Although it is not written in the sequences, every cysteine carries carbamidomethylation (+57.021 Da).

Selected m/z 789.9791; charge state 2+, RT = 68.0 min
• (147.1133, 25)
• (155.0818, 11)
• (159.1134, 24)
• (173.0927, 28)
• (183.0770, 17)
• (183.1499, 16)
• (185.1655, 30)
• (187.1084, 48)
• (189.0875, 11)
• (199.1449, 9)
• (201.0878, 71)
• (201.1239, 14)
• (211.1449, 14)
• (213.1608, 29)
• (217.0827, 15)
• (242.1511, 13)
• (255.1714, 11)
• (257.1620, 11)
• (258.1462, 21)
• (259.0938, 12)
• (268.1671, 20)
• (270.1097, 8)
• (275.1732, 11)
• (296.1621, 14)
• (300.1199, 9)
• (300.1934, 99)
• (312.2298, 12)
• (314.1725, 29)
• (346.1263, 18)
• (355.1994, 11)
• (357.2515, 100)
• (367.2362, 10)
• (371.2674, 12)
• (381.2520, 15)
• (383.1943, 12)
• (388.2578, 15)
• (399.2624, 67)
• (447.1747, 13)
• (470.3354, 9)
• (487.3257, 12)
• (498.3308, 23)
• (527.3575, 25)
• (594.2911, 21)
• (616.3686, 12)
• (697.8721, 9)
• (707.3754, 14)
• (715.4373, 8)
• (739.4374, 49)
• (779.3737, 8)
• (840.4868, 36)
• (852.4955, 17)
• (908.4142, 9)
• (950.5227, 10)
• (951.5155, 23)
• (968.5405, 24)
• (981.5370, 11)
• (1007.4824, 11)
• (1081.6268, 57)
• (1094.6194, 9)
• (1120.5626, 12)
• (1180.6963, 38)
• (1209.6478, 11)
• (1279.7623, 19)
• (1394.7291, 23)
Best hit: SVIVVIQTPDGIPIK
Confidence in the match: high
Formula: C73H127N17O21
Calculated mass: 1577.9392 Da
Backbone bonds with an ion: 11 of 14
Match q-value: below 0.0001
Precursor neutral mass: 1577.944 Da
What each peak is: y1+ at 147.11, a2+ at 159.11, int. IP-CO at 183.15, int. VI-CO at 185.17, b2+ at 187.11, int. VV at 199.14, int. IP at 211.14, int. VI at 213.16, int. IQ at 242.15, int. GIP at 268.17, int. PDG at 270.11, b3+ at 300.19, int. VIV at 312.23, y3+ at 357.25, a4+ at 371.27, b4-H2O+ at 381.25, int. PDGI at 383.19, b4+ at 399.26, y4+ at 470.34, b5+ at 498.33, y5+ at 527.36, y7+ at 739.44, y8+ at 840.49, y9-NH3+ at 951.52, y9+ at 968.54, y10+ at 1081.63, y11+ at 1180.70, y12+ at 1279.76
Another precursor seems to contribute: EAIVTSEELGQDLEHVEVLQK/3 at m/z 789.41, with b2+ at 201.09, y2+ at 275.17, b3+ at 314.17, y3+ at 388.26, y4+ at 487.33, y5+ at 616.37, y6+ at 715.44, y7+ at 852.50, y8+ at 981.54, y9+ at 1094.62, y10+ at 1209.65, y12+ at 1394.73

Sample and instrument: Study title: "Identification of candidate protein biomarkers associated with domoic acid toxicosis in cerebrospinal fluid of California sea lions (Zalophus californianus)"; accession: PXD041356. Source organism: Zalophus californianus. The peptides result from digestion with trypsin. Spectrometer: Orbitrap Fusion Lumos.